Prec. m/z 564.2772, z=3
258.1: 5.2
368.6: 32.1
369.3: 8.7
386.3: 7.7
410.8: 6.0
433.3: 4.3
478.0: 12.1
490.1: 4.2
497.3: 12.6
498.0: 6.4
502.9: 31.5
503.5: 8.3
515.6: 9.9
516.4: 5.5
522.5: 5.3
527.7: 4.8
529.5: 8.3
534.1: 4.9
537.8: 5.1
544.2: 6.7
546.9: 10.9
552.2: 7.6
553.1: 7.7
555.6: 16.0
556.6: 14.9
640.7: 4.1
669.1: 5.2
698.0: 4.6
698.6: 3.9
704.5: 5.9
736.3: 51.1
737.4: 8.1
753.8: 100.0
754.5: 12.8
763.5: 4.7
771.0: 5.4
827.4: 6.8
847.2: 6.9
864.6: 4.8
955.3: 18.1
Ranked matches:
1. ALPESAEEQPSLYEK | high
Precursor mass error: +0.0 ppm; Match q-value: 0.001; Protein: Novel acetylcholine receptor chaperone (Tmem35a, Q9D328); Taxon: Mus musculus; Observed mass: 1689.810 Da; Order taken from the database: A1-L2, P3-E4, S5-E7, P10-S11, L12-K15
Explained peaks:
258.1: 5.2 "y(2)-18"
368.6: 32.1 "y(6)(2+)"
369.3: 8.7 "unknown"
386.3: 7.7 "unknown"
410.8: 6.0 "unknown"
433.3: 4.3 "unknown"
478.0: 12.1 "b(9)(2+)"
490.1: 4.2 "unknown"
497.3: 12.6 "y(8)(2+)"
498.0: 6.4 "unknown"
502.9: 31.5 "unknown"
503.5: 8.3 "unknown"
515.6: 9.9 "unknown"
516.4: 5.5 "unknown"
522.5: 5.3 "unknown"
527.7: 4.8 "unknown"
529.5: 8.3 "unknown"
534.1: 4.9 "y(4)-18"
537.8: 5.1 "unknown"
544.2: 6.7 "unknown"
546.9: 10.9 "unknown"
552.2: 7.6 "y(4)"
553.1: 7.7 "unknown"
555.6: 16.0 "unknown"
556.6: 14.9 "unknown"
640.7: 4.1 "y(11)(2+)"
669.1: 5.2 "unknown"
698.0: 4.6 "unknown"
698.6: 3.9 "unknown"
704.5: 5.9 "unknown"
736.3: 51.1 "y(6)"
737.4: 8.1 "y(6)+i"
753.8: 100.0 "y(13)(2+)"
754.5: 12.8 "unknown"
763.5: 4.7 "unknown"
771.0: 5.4 "unknown"
827.4: 6.8 "b(8)"
847.2: 6.9 "unknown"
864.6: 4.8 "unknown"
955.3: 18.1 "b(9)"

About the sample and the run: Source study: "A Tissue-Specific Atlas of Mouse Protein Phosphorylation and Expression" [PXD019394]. Derived from Mus musculus. Proteolysis was carried out with trypsin. Mass spectrometer: LTQ Orbitrap. Fragmentation method: CID. Low-resolution MS/MS; allow 0.5 m/z on fragment masses.